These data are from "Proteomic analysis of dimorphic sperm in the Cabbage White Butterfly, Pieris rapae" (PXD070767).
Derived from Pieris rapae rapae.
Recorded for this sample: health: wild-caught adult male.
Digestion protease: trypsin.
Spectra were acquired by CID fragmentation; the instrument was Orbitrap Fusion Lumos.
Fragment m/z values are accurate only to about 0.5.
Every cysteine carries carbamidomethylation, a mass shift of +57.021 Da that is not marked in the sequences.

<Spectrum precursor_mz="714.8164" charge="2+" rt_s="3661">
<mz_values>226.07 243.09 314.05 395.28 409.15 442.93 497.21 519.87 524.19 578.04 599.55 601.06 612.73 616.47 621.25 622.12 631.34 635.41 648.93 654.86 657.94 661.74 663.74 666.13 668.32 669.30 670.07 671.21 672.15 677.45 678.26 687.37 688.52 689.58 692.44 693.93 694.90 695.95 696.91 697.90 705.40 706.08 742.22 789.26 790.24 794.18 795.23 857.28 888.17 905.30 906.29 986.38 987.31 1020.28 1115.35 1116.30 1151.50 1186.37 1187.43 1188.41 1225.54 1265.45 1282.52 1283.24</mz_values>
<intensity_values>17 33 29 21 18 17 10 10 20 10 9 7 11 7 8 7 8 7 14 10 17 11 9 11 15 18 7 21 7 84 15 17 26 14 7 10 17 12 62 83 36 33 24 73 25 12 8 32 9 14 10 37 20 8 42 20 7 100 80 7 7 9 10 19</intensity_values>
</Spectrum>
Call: NQAEEDAFDYVK [near certain, 99%]
Explained intensity: 44%
Backbone bonds with an ion: 10 of 11
Neutral mass: 1427.618 Da
Residues whose order the peaks leave open: Y10-V11
Assigned peaks: y(3) at 409.15; y(4) at 524.19; y(5) at 671.21; y(6) at 742.22; y(7) at 857.28; y(8) at 986.38; y(9) at 1115.35; y(10) at 1186.37; y(11)(2+) at 657.94; b(2) at 243.09; b(3) at 314.05; b(8) at 905.30; b(9) at 1020.28; b(11) at 1282.52; b(2)-NH3 at 226.07; b(8)-NH3 at 888.17; b(11)-NH3 at 1265.45; prec-H2O(2+) at 705.40; y(5) iso1 at 672.15; b(8) iso1 at 906.29; y(8) iso1 at 987.31; y(9) iso1 at 1116.30; y(10) iso1 at 1187.43